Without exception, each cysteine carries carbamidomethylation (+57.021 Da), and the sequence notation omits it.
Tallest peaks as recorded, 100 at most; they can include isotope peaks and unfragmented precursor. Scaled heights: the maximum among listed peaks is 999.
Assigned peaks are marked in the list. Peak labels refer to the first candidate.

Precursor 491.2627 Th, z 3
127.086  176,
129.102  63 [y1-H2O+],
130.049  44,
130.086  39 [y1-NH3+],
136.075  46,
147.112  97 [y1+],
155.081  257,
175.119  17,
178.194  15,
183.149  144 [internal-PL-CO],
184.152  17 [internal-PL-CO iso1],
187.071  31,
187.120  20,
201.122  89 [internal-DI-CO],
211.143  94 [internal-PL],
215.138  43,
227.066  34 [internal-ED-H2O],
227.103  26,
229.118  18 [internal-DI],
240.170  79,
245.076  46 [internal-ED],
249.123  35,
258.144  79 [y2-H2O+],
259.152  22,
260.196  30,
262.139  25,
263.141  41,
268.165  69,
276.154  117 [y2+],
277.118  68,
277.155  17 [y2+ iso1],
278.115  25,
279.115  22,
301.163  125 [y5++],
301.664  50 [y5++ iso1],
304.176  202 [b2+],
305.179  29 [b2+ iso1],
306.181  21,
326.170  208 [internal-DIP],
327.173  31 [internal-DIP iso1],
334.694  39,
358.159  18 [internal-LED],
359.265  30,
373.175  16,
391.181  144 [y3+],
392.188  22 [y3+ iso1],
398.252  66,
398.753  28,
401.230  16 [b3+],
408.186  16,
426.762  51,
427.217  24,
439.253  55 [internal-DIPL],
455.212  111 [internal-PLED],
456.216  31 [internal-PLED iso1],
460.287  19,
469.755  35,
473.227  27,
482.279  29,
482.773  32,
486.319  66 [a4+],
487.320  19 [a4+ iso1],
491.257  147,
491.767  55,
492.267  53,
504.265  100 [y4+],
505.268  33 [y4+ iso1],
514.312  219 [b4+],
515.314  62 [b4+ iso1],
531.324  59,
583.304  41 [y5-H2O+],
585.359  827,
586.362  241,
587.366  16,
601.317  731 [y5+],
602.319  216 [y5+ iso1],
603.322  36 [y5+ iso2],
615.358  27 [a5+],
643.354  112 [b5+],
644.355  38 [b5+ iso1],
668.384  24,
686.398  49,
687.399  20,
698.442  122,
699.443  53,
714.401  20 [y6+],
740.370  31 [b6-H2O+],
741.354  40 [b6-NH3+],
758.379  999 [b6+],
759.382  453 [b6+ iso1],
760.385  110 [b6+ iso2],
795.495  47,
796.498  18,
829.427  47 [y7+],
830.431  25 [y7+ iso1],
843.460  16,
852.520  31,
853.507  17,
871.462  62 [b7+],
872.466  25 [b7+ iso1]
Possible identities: {"RFPLEDIPLDEK": "very high"}
Theoretical neutral mass: 1470.7718 Da
Explained intensity: 62%
Bond coverage: 10 of 11
Precursor neutral mass: 1470.766 Da

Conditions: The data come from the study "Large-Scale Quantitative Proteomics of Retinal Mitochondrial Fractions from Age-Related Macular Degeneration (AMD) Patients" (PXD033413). Sample source (organism): Homo sapiens. Conditions of this sample: material: retinal pigment epithelium, organelle-enriched fraction; clinical group: early AMD (Minnesota Grading System stage 2). Protein digestion was performed with trypsin. Tandem mass spectra were obtained on Orbitrap Fusion Lumos.